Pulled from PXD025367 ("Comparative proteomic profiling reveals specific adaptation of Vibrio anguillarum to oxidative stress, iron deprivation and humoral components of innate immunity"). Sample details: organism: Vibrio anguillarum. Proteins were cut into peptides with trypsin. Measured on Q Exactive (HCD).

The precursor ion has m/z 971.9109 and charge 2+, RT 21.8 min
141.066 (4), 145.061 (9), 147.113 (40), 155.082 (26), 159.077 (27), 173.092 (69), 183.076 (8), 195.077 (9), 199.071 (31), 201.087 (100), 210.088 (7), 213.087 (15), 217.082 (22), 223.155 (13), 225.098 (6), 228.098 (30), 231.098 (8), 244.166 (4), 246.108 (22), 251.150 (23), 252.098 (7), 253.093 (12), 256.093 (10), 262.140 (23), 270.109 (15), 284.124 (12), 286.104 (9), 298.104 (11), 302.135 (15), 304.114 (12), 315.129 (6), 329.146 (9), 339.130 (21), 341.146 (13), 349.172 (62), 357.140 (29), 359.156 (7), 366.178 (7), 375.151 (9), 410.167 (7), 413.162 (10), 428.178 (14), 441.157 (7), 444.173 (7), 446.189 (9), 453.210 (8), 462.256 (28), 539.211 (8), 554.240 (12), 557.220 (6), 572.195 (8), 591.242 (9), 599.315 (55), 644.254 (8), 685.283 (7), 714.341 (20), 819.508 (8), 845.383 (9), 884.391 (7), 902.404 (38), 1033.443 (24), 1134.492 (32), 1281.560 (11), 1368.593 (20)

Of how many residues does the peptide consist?
A total of 18 residues.

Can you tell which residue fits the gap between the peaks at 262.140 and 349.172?
Here the gap is 87.032, a match for serine (S) with its residue mass of 87.032.

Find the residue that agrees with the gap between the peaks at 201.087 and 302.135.
The gap is 101.048, which matches threonine (T), residue mass 101.048.

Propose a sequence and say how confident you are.
AETGSESFTMGMN(deam)HLSDK
ID confidence: 0.99

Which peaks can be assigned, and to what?
- 141.066: int. TG-H2O
- 145.061: int. GS
- 147.113: y1
- 159.077: int. TG
- 173.092: a2
- 183.076: b2-H2O
- 199.071: int. SE-H2O
- 201.087: b2
- 213.087: int. ET-H2O
- 217.082: int. SE
- 223.155: int. HL-CO
- 225.098: int. N(deam)H-CO
- 228.098: int. TGS-H2O
- 231.098: int. ET
- 246.108: int. TGS
- 251.150: int. HL
- 253.093: int. N(deam)H
- 262.140: y2
- 284.124: b3-H2O
- 286.104: int. SES-H2O
- 302.135: b3
- 304.114: int. SES
- 341.146: b4-H2O
- 349.172: y3
- 359.156: b4
- 366.178: int. N(deam)HL
- 375.151: int. ETGS
- 428.178: b5-H2O
- 441.157: int. GMN(deam)H
- 446.189: b5
- 453.210: int. N(deam)HLS
- 462.256: y4
- 557.220: b6-H2O
- 599.315: y5
- 644.254: b7-H2O
- 714.341: y6
- 845.383: y7
- 884.391: y8-H2O
- 902.404: y8
- 1033.443: y9
- 1134.492: y10
- 1281.560: y11
- 1368.593: y12

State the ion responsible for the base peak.
The ion observed at m/z 201.087 is b2. It represents the first 2 residues (AE), charge 1+.